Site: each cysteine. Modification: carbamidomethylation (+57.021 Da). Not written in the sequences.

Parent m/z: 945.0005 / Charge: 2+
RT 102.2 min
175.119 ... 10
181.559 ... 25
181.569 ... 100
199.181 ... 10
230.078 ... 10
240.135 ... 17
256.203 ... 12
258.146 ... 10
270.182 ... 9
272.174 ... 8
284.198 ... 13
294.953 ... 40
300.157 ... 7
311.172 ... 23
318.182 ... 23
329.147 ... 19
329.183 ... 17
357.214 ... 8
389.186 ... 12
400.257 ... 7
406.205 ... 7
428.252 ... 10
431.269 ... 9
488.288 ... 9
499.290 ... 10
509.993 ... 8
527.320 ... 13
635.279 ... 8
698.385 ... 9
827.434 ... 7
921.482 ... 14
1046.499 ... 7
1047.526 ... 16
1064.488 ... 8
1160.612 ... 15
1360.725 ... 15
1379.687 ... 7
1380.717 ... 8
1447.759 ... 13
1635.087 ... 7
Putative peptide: NDVLSSLLTCLSSNIPR (confident, 99%)
Elemental formula: C79H137N23O28S | Calculated monoisotopic mass: 1887.9724 Da | Backbone bonds with an ion: 8 of 16 | From protein: Protein MSN5 (MSN5, P52918) | Observed mass: 1887.986 Da | Order not shown by the fragments: N1-D2, S6-L7, T9-I15
Peak identities: y1 = 175.119; b2 = 230.078; y2 = 272.174; b3 = 329.147; y9 = 1047.526; y10 = 1160.612; y12 = 1360.725; y13 = 1447.759

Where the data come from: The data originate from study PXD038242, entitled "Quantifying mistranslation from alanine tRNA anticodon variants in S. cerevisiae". The sample derives from Saccharomyces cerevisiae. Recorded for this sample: material: cells; medium: medium lacking leucine and uracil. Protease used: trypsin. The instrument was Orbitrap Eclipse, and the fragmentation method was HCD.